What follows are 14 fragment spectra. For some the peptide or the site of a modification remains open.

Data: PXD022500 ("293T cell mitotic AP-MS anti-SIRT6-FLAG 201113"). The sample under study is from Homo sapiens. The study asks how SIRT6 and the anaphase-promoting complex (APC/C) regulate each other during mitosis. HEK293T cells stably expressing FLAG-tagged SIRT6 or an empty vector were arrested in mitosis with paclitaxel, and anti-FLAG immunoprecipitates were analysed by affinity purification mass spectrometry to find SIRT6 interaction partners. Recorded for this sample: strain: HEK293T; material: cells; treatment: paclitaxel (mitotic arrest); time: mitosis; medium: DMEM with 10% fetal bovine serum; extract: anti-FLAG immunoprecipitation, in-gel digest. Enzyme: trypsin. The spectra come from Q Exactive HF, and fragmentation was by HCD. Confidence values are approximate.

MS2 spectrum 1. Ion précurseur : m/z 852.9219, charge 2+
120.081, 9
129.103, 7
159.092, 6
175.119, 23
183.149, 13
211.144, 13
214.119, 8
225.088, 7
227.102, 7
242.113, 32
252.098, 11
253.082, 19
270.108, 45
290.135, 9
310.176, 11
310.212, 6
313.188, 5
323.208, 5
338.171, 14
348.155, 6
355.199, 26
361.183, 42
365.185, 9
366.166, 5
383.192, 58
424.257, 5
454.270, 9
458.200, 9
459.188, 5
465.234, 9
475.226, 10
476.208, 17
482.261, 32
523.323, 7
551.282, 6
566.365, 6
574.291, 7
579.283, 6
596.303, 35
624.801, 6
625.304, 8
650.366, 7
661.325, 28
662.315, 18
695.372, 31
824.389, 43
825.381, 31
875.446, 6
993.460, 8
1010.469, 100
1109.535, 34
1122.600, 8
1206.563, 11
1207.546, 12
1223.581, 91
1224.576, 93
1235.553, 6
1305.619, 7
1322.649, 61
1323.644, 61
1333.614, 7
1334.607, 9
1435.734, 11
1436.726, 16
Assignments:
175.119: y(1)
361.183: y(3)
475.226: y(4)
574.291: y(5)
661.325: y(6)
824.389: y(7)
1010.469: y(8)
1109.535: y(9)
1223.581: y(10)
1322.649: y(11)
1435.734: y(12)
270.108: b(2)
383.192: b(3)
482.261: b(4)
596.303: b(5)
695.372: b(6)
458.200: y(4)-NH3
1206.563: y(10)-NH3
1305.619: y(11)-NH3
252.098: b(2)-H2O
365.185: b(3)-H2O
579.283: b(5)-NH3
242.113: a(2)
355.199: a(3)
454.270: a(4)
183.149: int(PI-CO)
211.144: int(PI)
214.119: int(VN)
310.212: int(PIV)
313.188: int(VNV)
424.257: int(PIVN)
523.323: int(PIVNV)
159.092: imm. W
1224.576: y(10) iso1
1323.644: y(11) iso1
1436.726: y(12) iso1
Sequences that fit:
- D(+57.02)PIVNVWYSVNGER (unlikely)
- (+57.02)-DPIVNVWYSVNGER (unlikely)

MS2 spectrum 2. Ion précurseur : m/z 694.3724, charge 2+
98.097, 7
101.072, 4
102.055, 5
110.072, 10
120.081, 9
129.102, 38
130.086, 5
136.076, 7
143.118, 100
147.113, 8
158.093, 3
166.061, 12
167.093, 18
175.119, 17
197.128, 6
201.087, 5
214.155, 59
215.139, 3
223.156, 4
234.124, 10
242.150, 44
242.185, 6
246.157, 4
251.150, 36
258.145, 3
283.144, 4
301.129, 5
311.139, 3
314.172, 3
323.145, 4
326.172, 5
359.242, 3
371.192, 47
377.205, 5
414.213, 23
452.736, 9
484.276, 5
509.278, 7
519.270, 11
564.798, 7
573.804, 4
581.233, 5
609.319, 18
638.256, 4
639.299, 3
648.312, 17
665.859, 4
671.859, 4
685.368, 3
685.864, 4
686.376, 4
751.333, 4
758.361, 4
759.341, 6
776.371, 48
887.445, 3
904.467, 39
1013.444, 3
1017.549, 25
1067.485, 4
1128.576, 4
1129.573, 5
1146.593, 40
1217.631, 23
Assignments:
175.119: y(1)
246.157: y(2)
359.242: y(3)
519.270: y(4)
648.312: y(5)
776.371: y(6)
904.467: y(7)
452.736: y(7)++
1017.549: y(8)
509.278: y(8)++
1146.593: y(9)
573.804: y(9)++
1217.631: y(10)
609.319: y(10)++
242.150: b(2)
371.192: b(3)
484.276: b(4)
158.093: y(1)-NH3
758.361: y(6)-H2O
759.341: y(6)-NH3
887.445: y(7)-NH3
1128.576: y(9)-H2O
1129.573: y(9)-NH3
564.798: y(9)-H2O++
143.118: a(1)
214.155: a(2)
685.368: prec-H2O++
685.864: prec-NH3++
201.087: int(AE)
242.185: int(LK)
314.172: int(AEL)
101.072: imm. Q
102.055: imm. E
Sequences that fit:
- (+57.02)-LAELKQEC(+57.02)LAR (likely)

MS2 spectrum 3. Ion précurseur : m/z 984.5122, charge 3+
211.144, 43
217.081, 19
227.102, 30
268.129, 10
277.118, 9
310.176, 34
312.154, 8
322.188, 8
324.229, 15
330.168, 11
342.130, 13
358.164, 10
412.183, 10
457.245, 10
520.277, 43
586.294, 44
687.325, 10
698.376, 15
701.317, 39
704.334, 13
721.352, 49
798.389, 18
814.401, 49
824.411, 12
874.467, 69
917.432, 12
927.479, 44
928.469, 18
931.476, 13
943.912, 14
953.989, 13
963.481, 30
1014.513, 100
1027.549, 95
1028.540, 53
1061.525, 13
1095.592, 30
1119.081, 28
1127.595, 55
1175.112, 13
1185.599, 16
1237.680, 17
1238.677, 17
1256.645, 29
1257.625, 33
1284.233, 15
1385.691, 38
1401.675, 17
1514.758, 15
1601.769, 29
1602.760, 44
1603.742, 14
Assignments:
310.176: y(2)
457.245: y(3)
586.294: y(4)
701.317: y(5)
814.401: y(6)
927.479: y(7)
1014.513: y(8)
1127.595: y(9)
1256.645: y(10)
1385.691: y(11)
1601.769: y(13)
217.081: b(2)
330.168: b(3)
928.469: b(9)
1027.549: b(10)
1237.680: b(12)
953.989: y(16)-H2O++
312.154: b(3)-H2O
1175.112: b(22)-NH3++
211.144: int(PI)
277.118: int(EF)
324.229: int(PIL)
358.164: int(LDE)
1238.677: b(12) iso1
1602.760: y(13) iso1
Sequences that fit:
- TDLKQGLN(+0.98)GVPILSEEELSLLDEFYK (probable)
Calculated monoisotopic mass: 2950.5063 Da | Error: +2.9 ppm | Matched intensity: 57% | Bond coverage: 16 of 25 | Protein match: Caprin-1 (CAPRIN1, Q14444) | Species: Homo sapiens | Order not fixed by the main ion series: T1-D2, K4-G9, P11-I12, S14-E15, Y25-K26

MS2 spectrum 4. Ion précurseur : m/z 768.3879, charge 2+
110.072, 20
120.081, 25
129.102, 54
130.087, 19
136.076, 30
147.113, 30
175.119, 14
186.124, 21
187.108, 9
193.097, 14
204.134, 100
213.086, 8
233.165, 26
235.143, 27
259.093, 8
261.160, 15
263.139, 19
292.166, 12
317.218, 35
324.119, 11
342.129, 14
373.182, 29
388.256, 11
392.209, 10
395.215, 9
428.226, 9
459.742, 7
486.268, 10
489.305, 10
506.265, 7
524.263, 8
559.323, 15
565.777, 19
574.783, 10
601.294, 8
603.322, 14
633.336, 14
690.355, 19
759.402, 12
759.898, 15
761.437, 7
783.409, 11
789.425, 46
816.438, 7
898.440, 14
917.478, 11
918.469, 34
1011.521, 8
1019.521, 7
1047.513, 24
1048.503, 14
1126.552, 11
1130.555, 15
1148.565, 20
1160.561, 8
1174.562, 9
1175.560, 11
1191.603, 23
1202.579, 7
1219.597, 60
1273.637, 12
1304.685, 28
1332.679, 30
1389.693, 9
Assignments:
147.113: y(1)
428.226: y(3)
1174.562: y(9)
1273.637: y(10)
263.139: b(2)
129.102: y(1)-H2O
130.087: y(1)-NH3
235.143: a(2)
110.072: imm. H
136.076: imm. Y
1175.560: y(9) iso1
Sequences that fit:
- YVVTSVSWWSH(+57.02)K (unlikely)
- YVVTSVSWWSHK(+57.02) (unlikely)

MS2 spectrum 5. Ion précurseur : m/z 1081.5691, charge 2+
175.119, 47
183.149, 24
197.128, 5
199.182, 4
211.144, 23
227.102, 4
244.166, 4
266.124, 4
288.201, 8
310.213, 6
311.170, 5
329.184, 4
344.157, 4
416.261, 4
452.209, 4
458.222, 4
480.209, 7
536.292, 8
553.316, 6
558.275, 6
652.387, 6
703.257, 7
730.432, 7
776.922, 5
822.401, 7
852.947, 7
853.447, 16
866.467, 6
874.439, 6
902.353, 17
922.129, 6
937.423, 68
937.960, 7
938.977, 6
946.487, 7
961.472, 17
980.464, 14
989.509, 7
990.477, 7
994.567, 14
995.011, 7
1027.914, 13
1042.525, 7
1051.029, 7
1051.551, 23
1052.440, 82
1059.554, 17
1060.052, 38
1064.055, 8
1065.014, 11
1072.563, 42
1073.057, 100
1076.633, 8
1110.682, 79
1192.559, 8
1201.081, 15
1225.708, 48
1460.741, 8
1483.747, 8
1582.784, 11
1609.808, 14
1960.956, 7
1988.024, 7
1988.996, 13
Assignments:
175.119: y(1)
288.201: y(2)
416.261: y(3)
553.316: y(4)
652.387: y(5)
1110.682: y(9)
1225.708: y(10)
989.509: y(17)++
329.184: b(4)
480.209: b(5)
822.401: b(8)
937.423: b(9)
1052.440: b(10)
1609.808: b(15)
937.960: b(17)++
1988.024: b(18)
536.292: y(4)-NH3
776.922: y(13)-NH3++
1960.956: y(17)-NH3
311.170: b(4)-H2O
244.166: a(3)
452.209: a(5)
1072.563: prec-H2O++
1073.057: prec-NH3++
266.124: int(HQ)
458.222: int(ITQD)
Sequences that fit:
- LASGEITQDDFLVVVHQIR plus a sodium ion in place of a proton (+21.982 Da), site not determined (probable)
Protein match: Pre-mRNA cleavage complex 2 protein Pcf11 (PCF11, O94913) | Species: Homo sapiens

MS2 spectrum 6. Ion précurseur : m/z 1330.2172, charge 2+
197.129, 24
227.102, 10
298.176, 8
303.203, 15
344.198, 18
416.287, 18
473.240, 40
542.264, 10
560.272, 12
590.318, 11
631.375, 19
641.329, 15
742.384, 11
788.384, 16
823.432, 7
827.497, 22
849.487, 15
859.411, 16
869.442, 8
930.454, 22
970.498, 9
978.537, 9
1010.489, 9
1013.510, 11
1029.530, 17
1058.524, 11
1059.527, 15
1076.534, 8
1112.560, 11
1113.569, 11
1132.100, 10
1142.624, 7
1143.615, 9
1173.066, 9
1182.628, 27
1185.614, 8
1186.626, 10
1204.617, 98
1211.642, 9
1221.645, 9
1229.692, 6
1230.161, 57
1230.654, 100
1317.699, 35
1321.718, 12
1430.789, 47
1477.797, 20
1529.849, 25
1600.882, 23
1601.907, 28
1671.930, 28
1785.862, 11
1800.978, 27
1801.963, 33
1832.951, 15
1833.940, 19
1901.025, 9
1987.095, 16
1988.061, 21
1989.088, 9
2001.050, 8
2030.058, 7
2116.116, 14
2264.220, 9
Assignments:
303.203: y(3)
416.287: y(4)
631.375: y(6)
827.497: y(8)
978.537: y(9)
1204.617: y(11)
1317.699: y(12)
1430.789: y(13)
1529.849: y(14)
1600.882: y(15)
1671.930: y(16)
1800.978: y(17)
1987.095: y(19)
1132.100: y(21)++
1230.161: y(23)++
298.176: b(3)
1059.527: b(10)
1832.951: b(17)
2116.116: b(20)
1186.626: y(11)-H2O
1221.645: y(23)-NH3++
742.384: b(7)-H2O
970.498: b(9)-H2O
1112.560: b(11)-H2O
1211.642: b(12)-H2O
1321.718: prec-NH3++
197.129: int(VP)
227.102: int(PE)
344.198: int(PVF)
473.240: int(PVFE)
560.272: int(PVFES)
1113.569: b(11)-H2O iso1
1230.654: y(23)++ iso1
1833.940: b(17) iso1
Sequences that fit:
- TVPVFESVEAAVLLPEEPVSQLGVK with a sodium ion in place of a proton (+21.982 Da) (unlocalised) (probable)
Protein match: Transducin beta-like protein 3 (TBL3, Q12788) | Species: Homo sapiens

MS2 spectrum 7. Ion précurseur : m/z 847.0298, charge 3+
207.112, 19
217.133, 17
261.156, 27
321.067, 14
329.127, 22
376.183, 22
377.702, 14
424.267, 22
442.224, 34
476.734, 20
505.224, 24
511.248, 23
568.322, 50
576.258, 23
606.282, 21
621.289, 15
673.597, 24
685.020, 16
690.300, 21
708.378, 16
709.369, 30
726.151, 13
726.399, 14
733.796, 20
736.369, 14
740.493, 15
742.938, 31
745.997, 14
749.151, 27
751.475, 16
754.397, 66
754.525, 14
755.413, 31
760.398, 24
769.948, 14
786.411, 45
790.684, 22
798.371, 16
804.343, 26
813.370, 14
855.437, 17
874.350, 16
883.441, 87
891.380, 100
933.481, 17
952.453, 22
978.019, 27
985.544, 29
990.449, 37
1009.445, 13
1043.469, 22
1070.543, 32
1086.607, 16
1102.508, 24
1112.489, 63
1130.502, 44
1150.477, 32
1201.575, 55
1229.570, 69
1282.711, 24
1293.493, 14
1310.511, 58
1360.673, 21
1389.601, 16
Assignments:
261.156: y(2)
376.183: y(3)
505.224: y(4)
576.258: y(5)
690.300: y(6)
804.343: y(7)
891.380: y(8)
990.449: y(9)
1150.477: y(10)
1310.511: y(11)
424.267: b(3)
568.322: b(5)
754.397: b(6)
377.702: b(6)++
883.441: b(7)
442.224: b(7)++
1043.469: b(8)
1130.502: b(9)
1229.570: b(10)
1389.601: b(11)
874.350: y(8)-NH3
1293.493: y(11)-NH3
1112.489: b(9)-H2O
606.282: b(10)-H2O++
726.399: a(6)
1102.508: a(9)
1201.575: a(10)
321.067: int(C(+57.02)C(+57.02))
Sequences that fit:
- (+57.02)-RPIGSWEC(+57.02)SVC(+57.02)C(+57.02)VSNNAEDNK (likely)

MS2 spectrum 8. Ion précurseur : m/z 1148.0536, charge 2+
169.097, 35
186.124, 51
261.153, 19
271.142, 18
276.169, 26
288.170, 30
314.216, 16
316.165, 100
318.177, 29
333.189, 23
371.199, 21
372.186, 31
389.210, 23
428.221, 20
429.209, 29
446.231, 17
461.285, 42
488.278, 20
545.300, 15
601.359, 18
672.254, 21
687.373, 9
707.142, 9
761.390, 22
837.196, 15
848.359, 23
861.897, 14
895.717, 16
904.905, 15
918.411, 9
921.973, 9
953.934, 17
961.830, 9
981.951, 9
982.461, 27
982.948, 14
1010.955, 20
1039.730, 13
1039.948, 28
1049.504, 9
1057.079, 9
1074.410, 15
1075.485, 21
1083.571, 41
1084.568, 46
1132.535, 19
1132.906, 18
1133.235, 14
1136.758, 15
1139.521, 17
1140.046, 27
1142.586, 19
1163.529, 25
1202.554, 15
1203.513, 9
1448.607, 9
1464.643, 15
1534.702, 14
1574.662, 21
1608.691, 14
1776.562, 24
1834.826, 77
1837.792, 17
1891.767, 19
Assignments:
261.153: y(2)
389.210: y(3)
488.278: y(4)
601.359: y(5)
761.390: y(6)
1163.529: y(9)
1464.643: y(11)
1608.691: y(13)
981.951: y(16)++
333.189: b(2)
461.285: b(3)
687.373: b(5)
1132.535: b(9)
1534.702: b(12)
953.934: b(15)++
371.199: y(3)-H2O
372.186: y(3)-NH3
316.165: b(2)-NH3
1139.521: prec-NH3++
672.254: int(PEGSWD)
Sequences that fit:
- (+57.02)-FKKPEGSWDC(+57.02)ELC(+57.02)LVQNK (likely)
- FK(+57.02)KPEGSWDC(+57.02)ELC(+57.02)LVQNK (unlikely)

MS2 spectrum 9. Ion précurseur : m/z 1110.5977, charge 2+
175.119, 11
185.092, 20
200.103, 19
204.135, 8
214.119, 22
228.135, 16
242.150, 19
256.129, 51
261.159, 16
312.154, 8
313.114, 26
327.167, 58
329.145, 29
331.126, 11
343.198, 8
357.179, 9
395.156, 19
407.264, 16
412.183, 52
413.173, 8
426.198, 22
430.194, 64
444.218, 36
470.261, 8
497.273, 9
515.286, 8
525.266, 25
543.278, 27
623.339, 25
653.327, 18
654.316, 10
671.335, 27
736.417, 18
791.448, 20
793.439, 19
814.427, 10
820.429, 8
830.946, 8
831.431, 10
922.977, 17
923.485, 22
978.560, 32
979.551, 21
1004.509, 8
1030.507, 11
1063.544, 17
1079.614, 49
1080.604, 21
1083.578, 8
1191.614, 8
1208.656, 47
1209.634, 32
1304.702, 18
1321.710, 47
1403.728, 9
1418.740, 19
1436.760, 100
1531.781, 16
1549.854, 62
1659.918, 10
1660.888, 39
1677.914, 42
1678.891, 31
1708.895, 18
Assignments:
407.264: y(3)
623.339: y(5)
736.417: y(6)
978.560: y(8)
1079.614: y(9)
1208.656: y(10)
1436.760: y(12)
1549.854: y(13)
1677.914: y(14)
214.119: b(2)
329.145: b(3)
430.194: b(4)
543.278: b(5)
671.335: b(6)
1191.614: y(10)-NH3
1304.702: y(11)-NH3
1418.740: y(12)-H2O
1660.888: y(14)-NH3
830.946: y(14)-NH3++
412.183: b(4)-H2O
525.266: b(5)-H2O
653.327: b(6)-H2O
654.316: b(6)-NH3
515.286: a(5)
242.150: int(IQ)
261.159: int(FI)
313.114: int(NDT-H2O)
331.126: int(NDT)
343.198: int(TIQ)
357.179: int(QID)
470.261: int(IQID)
Sequences that fit:
- VNDTIQIDLETGK(+57.02)ITDFIK (likely)

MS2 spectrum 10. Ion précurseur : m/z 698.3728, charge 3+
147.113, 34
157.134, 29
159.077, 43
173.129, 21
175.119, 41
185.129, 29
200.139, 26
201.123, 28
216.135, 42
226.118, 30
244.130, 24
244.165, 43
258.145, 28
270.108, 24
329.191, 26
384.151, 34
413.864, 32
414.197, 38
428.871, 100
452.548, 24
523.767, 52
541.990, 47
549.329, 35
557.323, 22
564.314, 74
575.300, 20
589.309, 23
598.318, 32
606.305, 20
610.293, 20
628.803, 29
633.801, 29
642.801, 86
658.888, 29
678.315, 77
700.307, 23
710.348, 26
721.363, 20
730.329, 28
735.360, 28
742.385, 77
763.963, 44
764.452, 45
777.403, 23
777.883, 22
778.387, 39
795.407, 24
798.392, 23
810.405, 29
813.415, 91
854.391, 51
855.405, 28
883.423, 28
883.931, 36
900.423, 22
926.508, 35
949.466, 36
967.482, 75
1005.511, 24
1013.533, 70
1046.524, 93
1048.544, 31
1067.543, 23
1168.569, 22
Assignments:
147.113: y(1)
742.385: y(7)
813.415: y(8)
926.508: y(9)
1013.533: y(10)
159.077: b(2)
258.145: b(3)
854.391: b(8)
967.482: b(9)
795.407: y(8)-H2O
949.466: b(9)-H2O
575.300: b(11)-H2O++
Sequences that fit:
- SAVADKH(+15.99)ELLSLASSNHLGK (unlikely)

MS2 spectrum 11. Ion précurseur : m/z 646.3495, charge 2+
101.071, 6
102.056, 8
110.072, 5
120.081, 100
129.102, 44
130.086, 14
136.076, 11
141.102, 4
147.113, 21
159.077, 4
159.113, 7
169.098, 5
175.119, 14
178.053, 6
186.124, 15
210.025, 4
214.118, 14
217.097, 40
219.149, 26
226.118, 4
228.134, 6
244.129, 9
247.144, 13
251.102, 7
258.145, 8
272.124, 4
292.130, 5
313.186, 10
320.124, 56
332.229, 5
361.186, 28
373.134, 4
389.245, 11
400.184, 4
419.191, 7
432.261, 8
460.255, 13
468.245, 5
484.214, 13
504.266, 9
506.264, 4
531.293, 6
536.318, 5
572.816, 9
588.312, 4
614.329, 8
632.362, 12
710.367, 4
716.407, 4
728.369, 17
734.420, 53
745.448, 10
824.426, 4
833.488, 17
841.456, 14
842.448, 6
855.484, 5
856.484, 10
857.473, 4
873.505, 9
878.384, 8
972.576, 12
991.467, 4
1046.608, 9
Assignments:
147.113: y(1)
389.245: y(3)
504.266: y(4)
632.362: y(5)
745.448: y(6)
873.505: y(7)
972.576: y(8)
572.816: y(9)++
320.124: b(2)
419.191: b(3)
129.102: y(1)-H2O
130.086: y(1)-NH3
258.145: y(2)-H2O
856.484: y(7)-NH3
292.130: a(2)
400.184: int(D(+57.02)VQ)
101.071: imm. Q
102.056: imm. E
120.081: imm. F
Sequences that fit:
- FD(+57.02)VQLKDLEK (likely)
- (+57.02)-FDVQLKDLEK (unlikely)
Protein match: Small ribosomal subunit protein uS8 (RPS15A, P62244) | Species: Homo sapiens

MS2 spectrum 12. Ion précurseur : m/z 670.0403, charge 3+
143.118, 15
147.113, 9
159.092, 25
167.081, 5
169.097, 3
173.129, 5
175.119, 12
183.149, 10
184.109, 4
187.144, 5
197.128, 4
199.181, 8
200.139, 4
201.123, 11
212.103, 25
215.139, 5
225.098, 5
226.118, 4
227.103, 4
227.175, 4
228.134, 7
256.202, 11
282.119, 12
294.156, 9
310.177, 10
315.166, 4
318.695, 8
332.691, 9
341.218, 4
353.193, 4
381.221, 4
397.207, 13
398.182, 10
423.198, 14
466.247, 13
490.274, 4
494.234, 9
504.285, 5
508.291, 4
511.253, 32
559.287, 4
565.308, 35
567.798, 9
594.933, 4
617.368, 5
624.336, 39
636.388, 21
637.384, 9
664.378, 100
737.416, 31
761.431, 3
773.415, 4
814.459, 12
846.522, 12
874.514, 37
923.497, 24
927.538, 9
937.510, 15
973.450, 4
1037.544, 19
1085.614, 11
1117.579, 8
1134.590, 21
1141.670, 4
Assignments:
147.113: y(1)
310.177: y(2)
397.207: y(3)
511.253: y(4)
624.336: y(5)
737.416: y(6)
923.497: y(7)
1037.544: y(8)
1134.590: y(9)
567.798: y(9)++
227.175: b(2)
508.291: b(4)
565.308: b(5)
664.378: b(6)
332.691: b(6)++
761.431: b(7)
381.221: b(7)++
874.514: b(8)
1085.614: b(10)
1117.579: y(9)-NH3
559.287: y(9)-NH3++
490.274: b(4)-H2O
199.181: a(2)
846.522: a(8)
173.129: int(LS-CO)
184.109: int(PN-CO)
197.128: int(VP)
200.139: int(IN-CO)
201.123: int(LS)
212.103: int(PN)
228.134: int(IN)
282.119: int(SH(+57.02))
315.166: int(INS)
341.218: int(LIN)
398.182: int(PNW)
159.092: imm. W
Sequences that fit:
- LLSH(+57.02)GVPLPNWLINSYK (possible)
- (+57.02)-LLSHGVPLPNWLINSYK (unlikely)

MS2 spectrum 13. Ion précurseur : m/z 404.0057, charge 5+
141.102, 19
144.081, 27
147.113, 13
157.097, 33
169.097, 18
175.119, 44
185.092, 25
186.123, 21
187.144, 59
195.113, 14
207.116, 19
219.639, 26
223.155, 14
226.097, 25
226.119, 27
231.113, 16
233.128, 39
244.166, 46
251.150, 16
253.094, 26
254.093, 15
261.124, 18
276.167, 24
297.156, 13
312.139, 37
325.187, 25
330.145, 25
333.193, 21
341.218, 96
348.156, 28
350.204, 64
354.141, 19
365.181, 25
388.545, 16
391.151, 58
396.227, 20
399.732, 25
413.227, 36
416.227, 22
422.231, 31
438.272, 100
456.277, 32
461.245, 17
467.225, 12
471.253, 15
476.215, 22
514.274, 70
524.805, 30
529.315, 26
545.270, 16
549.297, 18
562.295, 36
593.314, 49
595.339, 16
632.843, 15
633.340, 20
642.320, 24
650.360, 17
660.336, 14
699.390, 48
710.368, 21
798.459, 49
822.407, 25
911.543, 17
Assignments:
175.119: y(1)
276.167: y(2)
413.227: y(3)
207.116: y(3)++
514.274: y(4)
699.390: y(5)
798.459: y(6)
399.732: y(6)++
911.543: y(7)
456.277: y(7)++
524.805: y(8)++
388.545: y(9)+++
632.843: y(10)++
422.231: y(10)+++
471.253: y(11)+++
185.092: b(2)
348.156: b(3)
476.215: b(4)
330.145: b(3)-H2O
157.097: a(2)
354.141: int(TDH)
467.225: int(TDHL)
633.340: y(10)++ iso1
Sequences that fit:
- SPYQEFTDHLVK(+57.02)THTR (likely)

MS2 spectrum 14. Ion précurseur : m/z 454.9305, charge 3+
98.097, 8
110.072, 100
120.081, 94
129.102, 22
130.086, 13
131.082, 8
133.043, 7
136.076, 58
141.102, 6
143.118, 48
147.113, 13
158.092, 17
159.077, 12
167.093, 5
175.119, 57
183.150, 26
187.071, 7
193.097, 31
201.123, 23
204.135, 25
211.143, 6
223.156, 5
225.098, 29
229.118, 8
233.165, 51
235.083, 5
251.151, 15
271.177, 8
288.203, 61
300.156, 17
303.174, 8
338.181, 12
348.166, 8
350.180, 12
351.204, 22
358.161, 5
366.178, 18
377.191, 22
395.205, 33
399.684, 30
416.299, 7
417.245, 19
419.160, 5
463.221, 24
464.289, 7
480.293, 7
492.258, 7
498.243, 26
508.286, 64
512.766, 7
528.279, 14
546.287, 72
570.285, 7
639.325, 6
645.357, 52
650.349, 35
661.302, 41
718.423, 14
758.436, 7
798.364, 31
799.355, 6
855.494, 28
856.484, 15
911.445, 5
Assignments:
175.119: y(1)
288.203: y(2)
417.245: y(3)
546.287: y(4)
645.357: y(5)
758.436: y(6)
855.494: y(7)
395.205: b(3)
508.286: b(4)
303.174: b(5)++
718.423: b(6)
158.092: y(1)-NH3
271.177: y(2)-NH3
528.279: y(4)-H2O
377.191: b(3)-H2O
143.118: a(1)
480.293: a(4)
183.150: int(LP-CO)
201.123: int(VE-CO)
211.143: int(LP)
223.156: int(HL-CO)
225.098: int(SH)
229.118: int(VE)
251.151: int(HL)
338.181: int(SHL)
358.161: int(VEE)
110.072: imm. H
Sequences that fit:
- (+57.02)-ISHLPLVEELR (possible)
- ISH(+57.02)LPLVEELR (unlikely)